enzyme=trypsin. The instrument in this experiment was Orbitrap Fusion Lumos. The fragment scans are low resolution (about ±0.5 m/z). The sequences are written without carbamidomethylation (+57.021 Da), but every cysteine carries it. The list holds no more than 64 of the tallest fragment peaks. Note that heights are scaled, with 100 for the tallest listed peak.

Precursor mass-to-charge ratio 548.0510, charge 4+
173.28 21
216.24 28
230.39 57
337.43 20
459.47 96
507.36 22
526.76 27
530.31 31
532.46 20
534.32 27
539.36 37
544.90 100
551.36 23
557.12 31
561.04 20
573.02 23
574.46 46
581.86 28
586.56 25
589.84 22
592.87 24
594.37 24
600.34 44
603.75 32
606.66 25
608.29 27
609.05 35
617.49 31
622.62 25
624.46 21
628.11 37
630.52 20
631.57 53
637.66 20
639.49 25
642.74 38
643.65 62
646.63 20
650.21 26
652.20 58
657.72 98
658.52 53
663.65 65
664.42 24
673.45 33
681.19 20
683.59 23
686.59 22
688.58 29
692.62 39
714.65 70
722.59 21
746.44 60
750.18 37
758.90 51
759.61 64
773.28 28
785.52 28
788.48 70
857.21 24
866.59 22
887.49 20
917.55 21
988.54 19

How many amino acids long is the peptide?
20 residues long.

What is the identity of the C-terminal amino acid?
Lysine, written K.

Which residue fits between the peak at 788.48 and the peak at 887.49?
A gap of 99.01 fits valine (V), residue mass 99.07.

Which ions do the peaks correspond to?
459.47	y4
230.39	y4++
574.46	y5
673.45	y6
337.43	y6++
788.48	y7
887.49	y8
988.54	y9
530.31	y10++
216.24	b2
652.20	b12++
758.90	b14++
624.46	b6-H2O
722.59	b7-NH3
857.21	b16-H2O++
692.62	y19+++ or b13-H2O++

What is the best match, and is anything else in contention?
NTGIKKPDYLATVDVDPKSK
Assignment confidence: 0.99
Could also be: none in contention

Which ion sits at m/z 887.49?
That peak, m/z 887.49, is y8: the last 8 residues (VDVDPKSK), charge 1+.

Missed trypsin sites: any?
missed=2; after K5 and K18.